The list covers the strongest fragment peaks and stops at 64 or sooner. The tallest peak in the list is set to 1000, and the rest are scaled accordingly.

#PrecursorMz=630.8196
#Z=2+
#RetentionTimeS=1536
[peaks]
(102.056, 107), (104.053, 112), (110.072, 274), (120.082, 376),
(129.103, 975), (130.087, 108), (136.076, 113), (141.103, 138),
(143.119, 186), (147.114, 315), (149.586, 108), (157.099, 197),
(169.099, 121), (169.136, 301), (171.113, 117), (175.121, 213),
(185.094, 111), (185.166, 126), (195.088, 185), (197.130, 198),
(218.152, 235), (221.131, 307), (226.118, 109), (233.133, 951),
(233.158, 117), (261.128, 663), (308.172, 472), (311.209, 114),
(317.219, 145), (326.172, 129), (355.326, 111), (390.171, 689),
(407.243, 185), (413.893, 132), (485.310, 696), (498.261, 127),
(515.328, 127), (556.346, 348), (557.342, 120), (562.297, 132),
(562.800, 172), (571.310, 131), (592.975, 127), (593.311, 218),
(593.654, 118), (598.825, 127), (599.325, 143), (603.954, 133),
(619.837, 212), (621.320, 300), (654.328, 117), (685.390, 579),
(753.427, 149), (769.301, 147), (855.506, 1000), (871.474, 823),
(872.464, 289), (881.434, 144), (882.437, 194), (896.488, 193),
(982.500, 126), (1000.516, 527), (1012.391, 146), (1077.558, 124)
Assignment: M(+15.99)LEWEAPAVAK
Est. probability: 99%
PTMs: oxidation on M1
Molecular formula: C57H89N13O17S
Theoretical neutral mass: 1259.6220 Da
Precursor error: +2.1 ppm
Intensity explained: 48%
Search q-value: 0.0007
Residues whose order the peaks leave open: M1-L2, P7-A8
Assignments: 129.103 y(1)-H2O; 233.133 a(2); 871.474 y(8); 485.310 y(5); 390.171 b(3); 261.128 b(2); 685.390 y(7); 1000.516 y(9); 556.346 y(6); 147.114 y(1); 218.152 y(2); 197.130 b(2)-CH4SO; 317.219 y(3); 599.325 p-CH4SO++ isotope; 326.172 b(3)-CH4SO; 598.825 p-CH4SO++; 982.500 y(9)-H2O; 104.053 immonium M; 130.087 y(1)-NH3; 102.056 immonium E

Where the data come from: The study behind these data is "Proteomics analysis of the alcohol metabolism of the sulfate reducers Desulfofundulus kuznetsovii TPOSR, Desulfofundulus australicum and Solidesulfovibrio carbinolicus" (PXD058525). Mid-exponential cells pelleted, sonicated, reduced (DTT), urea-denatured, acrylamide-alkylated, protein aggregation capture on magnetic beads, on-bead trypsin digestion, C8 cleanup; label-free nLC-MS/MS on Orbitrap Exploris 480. Conditions of this sample: material: cells; genotype: wild type; treatment: electron donor: ethanol; dose: 20 mM; medium: sulfate basal medium with cobalt and vitamin B12; time: mid-exponential phase. Enzymatic digestion was performed using trypsin. Instrument and fragmentation method: Orbitrap Exploris 480, HCD.